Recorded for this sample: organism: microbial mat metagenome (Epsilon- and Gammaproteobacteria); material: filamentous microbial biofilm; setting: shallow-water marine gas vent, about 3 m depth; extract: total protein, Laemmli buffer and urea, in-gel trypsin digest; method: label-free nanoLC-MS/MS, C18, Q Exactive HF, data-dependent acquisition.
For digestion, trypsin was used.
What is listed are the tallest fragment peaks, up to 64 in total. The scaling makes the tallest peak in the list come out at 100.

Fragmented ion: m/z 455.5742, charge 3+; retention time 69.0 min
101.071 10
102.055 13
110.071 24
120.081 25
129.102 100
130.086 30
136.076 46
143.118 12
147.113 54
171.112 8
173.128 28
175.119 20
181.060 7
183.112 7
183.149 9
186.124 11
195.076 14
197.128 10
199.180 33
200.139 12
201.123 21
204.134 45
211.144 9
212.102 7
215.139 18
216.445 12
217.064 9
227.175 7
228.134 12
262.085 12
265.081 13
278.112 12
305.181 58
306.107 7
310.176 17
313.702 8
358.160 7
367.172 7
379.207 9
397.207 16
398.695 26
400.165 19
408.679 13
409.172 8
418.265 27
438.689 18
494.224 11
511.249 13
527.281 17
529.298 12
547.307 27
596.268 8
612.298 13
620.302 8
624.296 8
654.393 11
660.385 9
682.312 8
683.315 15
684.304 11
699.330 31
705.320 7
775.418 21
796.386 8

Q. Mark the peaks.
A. {"147.113": "y1", "204.134": "y2", "305.181": "y3", "418.265": "y4", "547.307": "y5", "660.385": "y6", "775.418": "y7", "262.085": "b2", "705.320": "b6", "129.102": "y1-H2O", "130.086": "y1-NH3", "186.124": "y2-H2O", "201.123": "y4-NH3^2+", "529.298": "y5-H2O", "379.207": "y7-H2O^2+", "358.160": "int(DIE)", "102.055": "immonium E"}

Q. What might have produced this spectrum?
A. M[Oxidation]NSLKDIEITGK (0.99)

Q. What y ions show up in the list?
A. y1, y2, y3, y4, y5, y6 and y7.